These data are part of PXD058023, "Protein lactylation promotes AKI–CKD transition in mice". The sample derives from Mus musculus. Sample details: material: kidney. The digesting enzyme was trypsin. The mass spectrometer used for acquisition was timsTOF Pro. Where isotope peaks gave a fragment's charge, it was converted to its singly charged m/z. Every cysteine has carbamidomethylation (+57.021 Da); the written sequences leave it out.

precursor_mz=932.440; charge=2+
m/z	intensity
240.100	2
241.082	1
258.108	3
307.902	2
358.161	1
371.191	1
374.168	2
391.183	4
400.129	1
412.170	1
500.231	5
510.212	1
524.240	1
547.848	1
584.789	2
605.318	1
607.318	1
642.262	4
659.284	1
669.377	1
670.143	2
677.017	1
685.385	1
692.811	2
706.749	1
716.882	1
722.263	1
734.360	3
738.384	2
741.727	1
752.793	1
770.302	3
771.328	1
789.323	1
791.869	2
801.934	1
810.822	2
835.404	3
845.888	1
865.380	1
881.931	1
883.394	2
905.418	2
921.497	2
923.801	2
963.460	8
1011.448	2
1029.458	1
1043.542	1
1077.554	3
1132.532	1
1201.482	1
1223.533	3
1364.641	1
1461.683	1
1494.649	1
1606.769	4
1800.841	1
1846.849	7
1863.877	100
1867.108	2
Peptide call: EQLECQLQTEK[hydroxyisobutyryl]DEK
Estimated probability: 90%
PTMs: hydroxyisobutyrylation on K11
Formula: C76H126N20O32S
Backbone bonds with an ion: 8 of 13
From protein: Tax1-binding protein 1 homolog (Tax1bp1, Q3UKC1)
Protein positions: 267-280
Taxon: Mus musculus
Observed mass: 1862.865 Da
Order not shown by the fragments: E1-Q2, C5-L7, D12-K14
Annotated peaks: 391.183 [y3], 605.318 [y4], 734.360 [y5], 835.404 [y6], 963.460 [y7], 1364.641 [y10], 1606.769 [y12], 258.108 [b2], 371.191 [b3], 500.231 [b4], 1029.458 [b8], 240.100 [b2-H2O], 241.082 [b2-NH3], 642.262 [b5-H2O], 770.302 [b6-H2O], 883.394 [b7-H2O], 1011.448 [b8-H2O]